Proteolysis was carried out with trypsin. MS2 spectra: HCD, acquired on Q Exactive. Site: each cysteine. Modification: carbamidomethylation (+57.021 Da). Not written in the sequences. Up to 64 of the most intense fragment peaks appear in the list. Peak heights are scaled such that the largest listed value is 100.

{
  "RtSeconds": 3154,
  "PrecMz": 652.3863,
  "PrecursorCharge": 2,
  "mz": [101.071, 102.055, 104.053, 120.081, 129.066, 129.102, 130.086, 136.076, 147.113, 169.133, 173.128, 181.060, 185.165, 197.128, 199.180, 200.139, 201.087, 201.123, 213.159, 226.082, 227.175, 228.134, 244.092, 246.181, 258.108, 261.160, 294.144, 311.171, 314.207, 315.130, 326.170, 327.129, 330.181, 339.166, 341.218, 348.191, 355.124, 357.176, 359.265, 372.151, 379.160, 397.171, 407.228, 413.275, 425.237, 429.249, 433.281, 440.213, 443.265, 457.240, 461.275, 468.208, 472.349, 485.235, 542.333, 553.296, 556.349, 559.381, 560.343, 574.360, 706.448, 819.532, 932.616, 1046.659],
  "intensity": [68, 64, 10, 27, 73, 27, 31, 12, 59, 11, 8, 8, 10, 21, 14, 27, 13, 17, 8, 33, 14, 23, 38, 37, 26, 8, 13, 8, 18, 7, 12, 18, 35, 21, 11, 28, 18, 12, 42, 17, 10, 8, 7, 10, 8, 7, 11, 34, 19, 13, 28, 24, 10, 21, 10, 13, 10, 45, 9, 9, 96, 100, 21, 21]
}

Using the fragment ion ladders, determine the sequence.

At charge 2+, a precursor m/z of 652.3863 gives a neutral mass of 1302.758 Da.

The y series is read from the C-terminus and starts from water plus a proton (19.018):
y1 147.113: +128.095 = K
y2 246.181: +99.068 = V
y3 359.265: +113.084 = L/I
y4 472.349: +113.084 = L/I
y5 559.381: +87.032 = S
y6 706.448: +147.067 = F
y7 819.532: +113.084 = L/I
y8 932.616: +113.084 = L/I
y9 1046.659: +114.043 = N
Delta (MH+ - last y): 257.11 = a gap consistent with A + W, or E + Q

Series: b; read from: N-terminus; start: a proton (1.007):
b? 129.066: +128.059 = a gap consistent with Q, or A + G
b? 258.108: +129.042 = E
b? 372.151: +114.043 = N
b? 485.235: +113.084 = L/I

That gives {128.059}ENLLFSLLVK; these steps do not settle the rest. Read L as L or I.

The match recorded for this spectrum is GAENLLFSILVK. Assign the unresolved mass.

- GA: calculated 128.059, observed 128.059
Total: 1302.755 Da calculated, 1302.758 Da from the precursor.

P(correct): 0.99
Fragment matches:
| m/z | ion |
|---|---|
| 101.071 | a2 |
| 102.055 | imm E |
| 120.081 | imm F |
| 129.066 | b2 |
| 129.102 | y1-H2O |
| 130.086 | y1-NH3 |
| 147.113 | y1 |
| 173.128 | internal SI-CO |
| 185.165 | internal LV-CO |
| 199.180 | internal LL-CO |
| 200.139 | internal NL-CO |
| 201.087 | internal AE |
| 201.123 | internal SI |
| 213.159 | internal LV |
| 226.082 | internal EN-H2O |
| 227.175 | internal LL |
| 228.134 | internal NL |
| 244.092 | internal EN |
| 246.181 | y2 |
| 258.108 | b3 |
| 261.160 | internal LF |
| 314.207 | internal SIL |
| 315.130 | internal AEN |
| 330.181 | internal LFS-H2O |
| 339.166 | internal ENL-H2O |
| 341.218 | internal NLL |
| 348.191 | internal LFS |
| 355.124 | b4-NH3 |
| 357.176 | internal ENL |
| 359.265 | y3 |
| 372.151 | b4 |
| 413.275 | internal SILV |
| 457.240 | a5 |
| 461.275 | internal LLFS |
| 468.208 | b5-NH3 |
| 472.349 | y4 |
| 485.235 | b5 |
| 559.381 | y5 |
| 706.448 | y6 |
| 819.532 | y7 |
| 932.616 | y8 |
| 1046.659 | y9 |